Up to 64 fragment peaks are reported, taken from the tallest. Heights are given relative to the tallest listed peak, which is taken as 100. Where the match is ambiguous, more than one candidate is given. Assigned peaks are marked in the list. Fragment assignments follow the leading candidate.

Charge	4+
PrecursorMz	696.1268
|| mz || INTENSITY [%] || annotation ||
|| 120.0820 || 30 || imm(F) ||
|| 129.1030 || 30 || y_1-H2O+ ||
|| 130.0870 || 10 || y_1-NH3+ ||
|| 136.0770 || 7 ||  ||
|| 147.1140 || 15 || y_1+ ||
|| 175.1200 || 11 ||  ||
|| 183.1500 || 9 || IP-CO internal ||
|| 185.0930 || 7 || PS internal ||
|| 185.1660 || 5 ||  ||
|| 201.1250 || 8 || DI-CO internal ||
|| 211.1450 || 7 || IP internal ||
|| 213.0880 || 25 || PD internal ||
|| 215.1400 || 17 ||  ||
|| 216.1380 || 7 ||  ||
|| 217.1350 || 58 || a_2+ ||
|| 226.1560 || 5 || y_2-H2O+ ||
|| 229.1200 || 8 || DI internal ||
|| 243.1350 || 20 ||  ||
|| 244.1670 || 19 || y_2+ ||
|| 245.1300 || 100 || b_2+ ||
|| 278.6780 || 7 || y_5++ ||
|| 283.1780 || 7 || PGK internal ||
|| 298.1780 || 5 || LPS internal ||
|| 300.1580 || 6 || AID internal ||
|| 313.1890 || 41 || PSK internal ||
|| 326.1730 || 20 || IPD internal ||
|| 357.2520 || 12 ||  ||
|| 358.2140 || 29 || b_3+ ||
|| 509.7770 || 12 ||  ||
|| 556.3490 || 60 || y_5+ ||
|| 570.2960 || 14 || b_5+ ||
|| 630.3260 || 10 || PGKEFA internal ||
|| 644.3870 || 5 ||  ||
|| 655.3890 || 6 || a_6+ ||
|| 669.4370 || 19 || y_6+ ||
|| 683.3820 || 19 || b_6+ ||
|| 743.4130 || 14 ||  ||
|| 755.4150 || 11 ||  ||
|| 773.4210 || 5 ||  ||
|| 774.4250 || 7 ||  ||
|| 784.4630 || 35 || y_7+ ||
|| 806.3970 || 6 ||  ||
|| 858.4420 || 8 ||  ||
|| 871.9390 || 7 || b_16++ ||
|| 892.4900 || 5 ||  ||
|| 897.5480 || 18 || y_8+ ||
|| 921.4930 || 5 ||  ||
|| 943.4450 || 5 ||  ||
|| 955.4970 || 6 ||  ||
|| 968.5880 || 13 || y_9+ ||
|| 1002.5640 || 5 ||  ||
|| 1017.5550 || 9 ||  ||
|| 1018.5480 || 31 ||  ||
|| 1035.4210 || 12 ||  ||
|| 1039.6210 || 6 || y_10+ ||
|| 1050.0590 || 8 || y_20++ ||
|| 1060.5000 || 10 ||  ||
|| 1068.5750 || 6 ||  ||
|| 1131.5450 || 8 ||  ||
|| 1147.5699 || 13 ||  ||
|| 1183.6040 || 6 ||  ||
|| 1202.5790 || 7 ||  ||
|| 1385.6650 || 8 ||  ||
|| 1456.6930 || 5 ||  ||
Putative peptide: PFIPDIPGKEFAIDSDAALDLPSKPK, 90%
Modifications: none
Precursor mass error: +5.2 ppm
Backbone bonds with an ion: 12 of 25
Order not shown by the fragments: P1-F2, P4-D5, P7-D16, P22-K24

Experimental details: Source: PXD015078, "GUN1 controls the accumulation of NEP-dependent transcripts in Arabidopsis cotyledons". The sample under study is from Arabidopsis thaliana. Recorded for this sample: strain: Col-0; genotype: wild type; material: seedlings (cotyledons); treatment: lincomycin; time: 6 days after sowing; extract: soluble protein fraction. The proteins had been digested by trypsin. For these measurements the instrument was Q Exactive.